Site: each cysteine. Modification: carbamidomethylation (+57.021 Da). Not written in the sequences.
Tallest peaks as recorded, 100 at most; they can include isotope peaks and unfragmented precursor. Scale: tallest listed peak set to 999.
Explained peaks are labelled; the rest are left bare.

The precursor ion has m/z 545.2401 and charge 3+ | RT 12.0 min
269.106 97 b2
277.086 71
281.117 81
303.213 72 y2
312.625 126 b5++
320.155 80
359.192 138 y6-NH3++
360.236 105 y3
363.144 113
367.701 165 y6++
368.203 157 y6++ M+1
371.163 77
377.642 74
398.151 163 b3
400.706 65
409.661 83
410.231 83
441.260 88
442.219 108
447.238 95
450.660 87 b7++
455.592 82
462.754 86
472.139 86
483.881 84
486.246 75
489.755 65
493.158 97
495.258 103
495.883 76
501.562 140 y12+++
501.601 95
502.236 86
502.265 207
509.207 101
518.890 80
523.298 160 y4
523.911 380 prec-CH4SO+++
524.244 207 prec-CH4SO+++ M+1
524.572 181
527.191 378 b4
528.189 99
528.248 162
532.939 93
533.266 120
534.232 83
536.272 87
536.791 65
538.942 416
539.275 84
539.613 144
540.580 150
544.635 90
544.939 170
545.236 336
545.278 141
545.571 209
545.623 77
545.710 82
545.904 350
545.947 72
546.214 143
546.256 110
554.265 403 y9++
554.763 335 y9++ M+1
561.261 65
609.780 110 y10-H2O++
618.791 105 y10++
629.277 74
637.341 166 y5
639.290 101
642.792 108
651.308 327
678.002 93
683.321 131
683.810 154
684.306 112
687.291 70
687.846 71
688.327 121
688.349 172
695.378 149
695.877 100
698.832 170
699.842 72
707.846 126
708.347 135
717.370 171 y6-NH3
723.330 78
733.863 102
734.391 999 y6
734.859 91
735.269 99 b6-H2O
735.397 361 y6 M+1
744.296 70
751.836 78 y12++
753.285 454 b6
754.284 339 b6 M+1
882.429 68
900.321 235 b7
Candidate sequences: {"MHEEPEM(+15.99)PNYGKR": "confident"}
Molecular formula: C68H104N20O23S2 | Intensity explained: 42% | Backbone bonds with an ion: 11 of 12 | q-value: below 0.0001 | From protein: Methionine aminopeptidase (map, A0ABY0M3M3) | Measured neutral mass: 1632.698 Da

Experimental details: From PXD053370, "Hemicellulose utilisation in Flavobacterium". Sample organism: Flavobacterium sp. F52. Sample conditions: strain: DSM2064 (UW101); material: whole cells; medium: minimal A medium with glucose. Peptides were produced with trypsin as the protease. Run on Orbitrap Fusion.